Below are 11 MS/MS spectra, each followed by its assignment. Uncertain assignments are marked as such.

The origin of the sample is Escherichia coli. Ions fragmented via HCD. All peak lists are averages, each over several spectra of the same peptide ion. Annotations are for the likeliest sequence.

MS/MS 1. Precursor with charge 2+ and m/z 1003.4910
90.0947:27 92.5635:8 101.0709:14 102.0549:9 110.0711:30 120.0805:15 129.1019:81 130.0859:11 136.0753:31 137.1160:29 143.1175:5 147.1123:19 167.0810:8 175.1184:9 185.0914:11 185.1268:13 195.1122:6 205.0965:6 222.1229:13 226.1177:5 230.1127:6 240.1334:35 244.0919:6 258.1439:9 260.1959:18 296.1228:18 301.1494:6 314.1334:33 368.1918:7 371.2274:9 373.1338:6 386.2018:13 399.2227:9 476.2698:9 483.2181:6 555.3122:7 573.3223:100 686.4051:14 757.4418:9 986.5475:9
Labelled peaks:
101.07: Q immonium
102.05: a1
129.10: y1-H2O
130.09: y1-NH3
147.11: y1
167.08: PS-H2O internal
185.09: PS internal
185.13: AL internal
230.11: TQ internal
240.13: b2-H2O
244.09: QD internal
258.14: b2
260.20: y2
296.12: PSE-H2O internal
301.15: TQA internal
314.13: PSE internal
368.19: b3-H2O
371.23: y3-H2O
373.13: QDE internal
386.20: b3
476.27: y4
483.22: b4-H2O
555.31: y5-H2O
573.32: y5
686.41: y6
757.44: y7
986.55: y9
Match: EKQDESCSLTQALPSELK
Certainty: 0.99
Chemical formula: C83H140N22O33S
Theoretical neutral mass: 2004.9674 Da
Cleavages seen: 9 of 17
Protein: Phytase AppA (appA, P07102)
Protein's organism: Escherichia coli

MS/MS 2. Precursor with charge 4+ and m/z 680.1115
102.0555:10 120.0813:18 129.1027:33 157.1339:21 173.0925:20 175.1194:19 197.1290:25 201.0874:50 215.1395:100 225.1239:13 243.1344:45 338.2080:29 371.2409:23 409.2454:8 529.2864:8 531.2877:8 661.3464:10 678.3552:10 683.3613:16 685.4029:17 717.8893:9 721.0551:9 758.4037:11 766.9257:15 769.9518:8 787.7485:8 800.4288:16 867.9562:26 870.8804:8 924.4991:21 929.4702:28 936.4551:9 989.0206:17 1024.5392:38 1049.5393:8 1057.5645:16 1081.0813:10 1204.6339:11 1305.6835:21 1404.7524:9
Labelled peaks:
102.06: a1
120.08: F immonium
175.12: y1
215.14: a2
225.12: b2-H2O
243.13: b2
338.21: b3-H2O
371.24: y3
409.25: b4-H2O
758.40: y13-H2O++
Match: ELLAEIAELSDKVTFKEDN[Deamidated]SLPVR
Certainty: 0.60

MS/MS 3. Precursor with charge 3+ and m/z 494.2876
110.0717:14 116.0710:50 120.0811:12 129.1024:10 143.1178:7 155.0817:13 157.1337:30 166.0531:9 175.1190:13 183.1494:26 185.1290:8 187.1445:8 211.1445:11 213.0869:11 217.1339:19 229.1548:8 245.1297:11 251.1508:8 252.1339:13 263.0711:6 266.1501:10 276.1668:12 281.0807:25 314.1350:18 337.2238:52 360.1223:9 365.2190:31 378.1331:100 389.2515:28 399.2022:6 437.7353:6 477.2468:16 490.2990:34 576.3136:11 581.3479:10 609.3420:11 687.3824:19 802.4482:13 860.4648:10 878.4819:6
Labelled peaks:
110.07: H immonium
175.12: y1
276.17: y2
389.25: y3
490.30: y4
576.31: b5-H2O
860.46: b8-H2O
878.48: b8
Match: ELLHTLGNLTLTR
Certainty: 0.90
Chemical formula: C65H113N19O20
Theoretical neutral mass: 1479.8409 Da
Cleavages seen: 5 of 12

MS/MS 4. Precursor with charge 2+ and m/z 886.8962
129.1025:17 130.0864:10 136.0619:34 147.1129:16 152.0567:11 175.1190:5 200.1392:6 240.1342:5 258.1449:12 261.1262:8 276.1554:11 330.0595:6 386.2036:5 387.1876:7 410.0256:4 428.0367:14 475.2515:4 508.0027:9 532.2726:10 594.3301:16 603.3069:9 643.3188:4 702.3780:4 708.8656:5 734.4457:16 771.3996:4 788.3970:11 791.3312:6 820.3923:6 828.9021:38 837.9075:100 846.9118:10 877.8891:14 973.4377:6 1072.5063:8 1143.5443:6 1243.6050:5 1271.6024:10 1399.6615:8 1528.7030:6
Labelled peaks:
129.10: y1-H2O
130.09: y1-NH3
147.11: y1
258.14: y2-H2O
276.16: y2
386.20: y3-H2O
387.19: y3-NH3
475.25: y4
532.27: y5
594.33: y11-H3PO4++
603.31: y6
643.32: y11++
702.38: y7
708.87: y13-H3PO4++
771.40: y8-H3PO4
791.33: b6
837.91: precursor-H3PO4++
877.89: precursor-H2O++
973.44: b8-H3PO4
1072.51: b9-H3PO4
1143.54: b10-H3PO4
1271.60: b12-H3PO4
1399.66: b13-H3PO4
1528.70: b14-H3PO4
Match: EENDFRIS[Phospho]VAGAQEK
Certainty: 0.99
Chemical formula: C71H114N21O30P
Theoretical neutral mass: 1771.7778 Da
Cleavages seen: 8 of 14
Protein: Serine/threonine-protein kinase toxin HipA (hipA, P23874)
Protein's organism: Escherichia coli

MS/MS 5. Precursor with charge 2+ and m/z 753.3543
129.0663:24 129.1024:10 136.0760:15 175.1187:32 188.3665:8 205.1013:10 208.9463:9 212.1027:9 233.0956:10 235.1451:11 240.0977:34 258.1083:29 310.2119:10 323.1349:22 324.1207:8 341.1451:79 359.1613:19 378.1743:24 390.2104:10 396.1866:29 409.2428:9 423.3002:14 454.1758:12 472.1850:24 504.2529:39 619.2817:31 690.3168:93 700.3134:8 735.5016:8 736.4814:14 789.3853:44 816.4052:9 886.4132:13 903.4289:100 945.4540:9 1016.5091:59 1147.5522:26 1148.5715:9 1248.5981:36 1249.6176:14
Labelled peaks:
129.07: GA internal
175.12: y1
205.10: TM-CO internal
233.10: TM internal
240.10: b2-H2O
258.11: b2
341.15: b3-H2O
359.16: b3
390.21: y4
472.19: b4-H2O
504.25: y5
619.28: y6
690.32: y7
789.39: y8
903.43: y9
1016.51: y10
1147.55: y11
1148.57: y11 isotope
1248.60: y12
1249.62: y12 isotope
Match: EQTMLNVADNSGAR
Certainty: 0.99
Chemical formula: C59H100N20O24S
Theoretical neutral mass: 1504.6940 Da
Cleavages seen: 10 of 13
Protein: Large ribosomal subunit protein uL14 (rplN, P0ADY3)
Protein's organism: Escherichia coli

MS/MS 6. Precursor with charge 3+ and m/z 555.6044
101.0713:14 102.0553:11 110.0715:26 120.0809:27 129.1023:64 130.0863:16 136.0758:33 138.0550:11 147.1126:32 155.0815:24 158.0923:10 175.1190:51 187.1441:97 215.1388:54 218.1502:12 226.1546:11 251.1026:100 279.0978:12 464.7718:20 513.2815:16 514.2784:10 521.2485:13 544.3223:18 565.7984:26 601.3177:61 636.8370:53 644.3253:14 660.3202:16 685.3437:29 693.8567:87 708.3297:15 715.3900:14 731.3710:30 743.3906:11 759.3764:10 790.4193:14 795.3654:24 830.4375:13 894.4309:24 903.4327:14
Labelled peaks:
101.07: Q immonium
136.08: Y immonium
158.09: y1-NH3
175.12: y1
251.10: a2
279.10: b2
464.77: y8++
513.28: y9-H2O++
544.32: y5
565.80: y10++
601.32: y11++
636.84: y12++
685.34: y13-NH3++
693.86: y13++
Match: DYNAASDRIDAQVAR
Certainty: 0.99
Chemical formula: C68H109N23O26
Theoretical neutral mass: 1663.7914 Da
Cleavages seen: 7 of 14
Protein: Flagellar hook-associated protein 2 (fliD, P24216)
Protein's organism: Escherichia coli

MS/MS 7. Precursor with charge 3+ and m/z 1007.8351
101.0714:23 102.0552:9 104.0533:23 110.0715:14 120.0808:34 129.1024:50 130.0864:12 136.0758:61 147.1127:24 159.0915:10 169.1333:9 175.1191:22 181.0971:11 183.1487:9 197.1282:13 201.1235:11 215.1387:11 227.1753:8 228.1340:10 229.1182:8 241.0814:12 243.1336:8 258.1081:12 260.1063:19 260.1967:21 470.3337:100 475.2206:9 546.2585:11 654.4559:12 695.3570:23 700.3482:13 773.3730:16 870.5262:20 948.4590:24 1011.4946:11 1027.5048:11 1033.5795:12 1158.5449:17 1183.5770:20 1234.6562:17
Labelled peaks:
101.07: Q immonium
102.06: a1
104.05: M immonium
129.10: y1-H2O
130.09: y1-NH3
136.08: Y immonium
147.11: y1
215.14: EL-CO internal
227.18: LL internal
241.08: b2-H2O
243.13: EL internal
258.11: QE internal
260.11: MQ internal
260.20: y2
470.33: y4
654.46: y6
700.35: b6
870.53: y8
1027.50: b9
1158.54: b10
1234.66: y11
Match: EEELKAQQAMQLMQESNYTDALPLLK
Certainty: 0.90
Chemical formula: C130H213N33O45S2
Theoretical neutral mass: 3020.4835 Da
Cleavages seen: 9 of 25
Protein: Chaperedoxin (cnoX, P77395)
Protein's organism: Escherichia coli

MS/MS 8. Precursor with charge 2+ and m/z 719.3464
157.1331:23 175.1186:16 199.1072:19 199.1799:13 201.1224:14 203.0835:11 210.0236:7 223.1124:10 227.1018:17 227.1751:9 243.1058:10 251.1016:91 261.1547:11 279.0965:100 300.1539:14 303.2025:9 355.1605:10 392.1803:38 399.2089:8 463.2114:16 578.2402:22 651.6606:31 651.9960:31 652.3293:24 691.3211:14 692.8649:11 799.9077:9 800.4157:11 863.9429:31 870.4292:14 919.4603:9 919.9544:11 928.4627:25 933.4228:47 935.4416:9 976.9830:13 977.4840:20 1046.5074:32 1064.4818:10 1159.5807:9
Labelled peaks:
199.18: II-CO internal
227.18: II internal
243.11: NQ internal
251.10: a2
261.15: y2
279.10: b2
392.18: b3
463.21: y4
578.24: y5
691.32: y6
933.42: y8
1046.51: y9
1159.58: y10
Match: DYIINQIDSDNK
Certainty: 0.99
Chemical formula: C61H96N16O24
Theoretical neutral mass: 1436.6783 Da
Cleavages seen: 7 of 11
Protein: Outer membrane porin F (ompF, P02931)
Protein's organism: Escherichia coli

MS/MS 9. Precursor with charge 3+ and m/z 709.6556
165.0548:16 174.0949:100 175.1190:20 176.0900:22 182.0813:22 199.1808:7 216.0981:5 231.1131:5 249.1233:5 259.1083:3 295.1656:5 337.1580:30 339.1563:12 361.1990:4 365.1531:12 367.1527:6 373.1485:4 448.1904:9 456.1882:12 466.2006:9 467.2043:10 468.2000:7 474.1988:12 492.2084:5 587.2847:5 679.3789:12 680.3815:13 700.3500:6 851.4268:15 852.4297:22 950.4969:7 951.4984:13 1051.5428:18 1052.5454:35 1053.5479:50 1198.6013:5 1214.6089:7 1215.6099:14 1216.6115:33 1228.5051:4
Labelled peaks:
182.08: y1
249.12: a2
259.11: b2-H2O
295.17: y2
339.16: y6++
373.15: b3-H2O
474.20: b4-H2O
492.21: b4
587.28: b5-H2O
Match: EFNTIAVDDGIAM[Oxidation]GHGGMLY
Certainty: 0.55
Other possibilities: EFNTIAVDDGIAMGHGGM[Oxidation]LY, probability 0.05
These differ only in where the modification sits.

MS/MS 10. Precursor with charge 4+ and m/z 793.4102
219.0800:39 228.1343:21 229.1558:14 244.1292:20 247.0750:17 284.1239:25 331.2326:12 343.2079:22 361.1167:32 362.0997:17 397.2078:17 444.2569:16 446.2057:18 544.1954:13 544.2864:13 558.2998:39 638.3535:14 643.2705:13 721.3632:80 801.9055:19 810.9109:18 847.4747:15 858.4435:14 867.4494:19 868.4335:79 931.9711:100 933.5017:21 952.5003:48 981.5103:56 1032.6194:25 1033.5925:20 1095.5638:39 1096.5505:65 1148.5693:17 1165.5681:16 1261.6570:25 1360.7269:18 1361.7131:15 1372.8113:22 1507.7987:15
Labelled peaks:
219.08: a2
247.08: b2
343.21: y3
362.10: b3
444.26: y4
558.30: y5
643.27: b6-H2O
721.36: y6
801.91: b16-H2O++
810.91: b16++
858.44: b17-H2O++
867.45: b17++
868.43: y7
931.97: b18++
981.51: y8
1095.56: b21++
1096.55: y9
1165.57: b11
Match: DMN[Deamidated]VTVKPAAHPVGTTLEVLDLFYNTPAR
Certainty: 0.99
Chemical formula: C142H224N36O44S
Theoretical neutral mass: 3169.6118 Da
Cleavages seen: 13 of 28
Protein: DNA mismatch repair protein MutL (mutL, P23367)
Protein's organism: Escherichia coli

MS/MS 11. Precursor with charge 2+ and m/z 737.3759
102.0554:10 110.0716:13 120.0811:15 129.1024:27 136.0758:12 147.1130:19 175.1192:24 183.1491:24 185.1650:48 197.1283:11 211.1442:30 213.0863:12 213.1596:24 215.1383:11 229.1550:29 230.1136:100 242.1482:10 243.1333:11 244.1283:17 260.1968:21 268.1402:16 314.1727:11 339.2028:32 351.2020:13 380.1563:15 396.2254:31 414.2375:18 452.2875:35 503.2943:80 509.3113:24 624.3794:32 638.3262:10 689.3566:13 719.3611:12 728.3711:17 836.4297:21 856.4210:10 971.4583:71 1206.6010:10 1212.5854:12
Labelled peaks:
102.06: E immonium
120.08: F immonium
175.12: y1
268.14: b2
380.16: b3-NH3
503.29: y4
638.33: b5
689.36: y6
728.37: precursor-H2O++
836.43: y7
856.42: b7
971.46: b8
1206.60: y10
Match: E[Glu->pyro-Glu]RELQFADLQSR
Certainty: 0.99
Chemical formula: C63H100N20O21
Theoretical neutral mass: 1472.7372 Da
Cleavages seen: 6 of 11
Protein: PFL-like enzyme TdcE (tdcE, P42632)
Protein's organism: Escherichia coli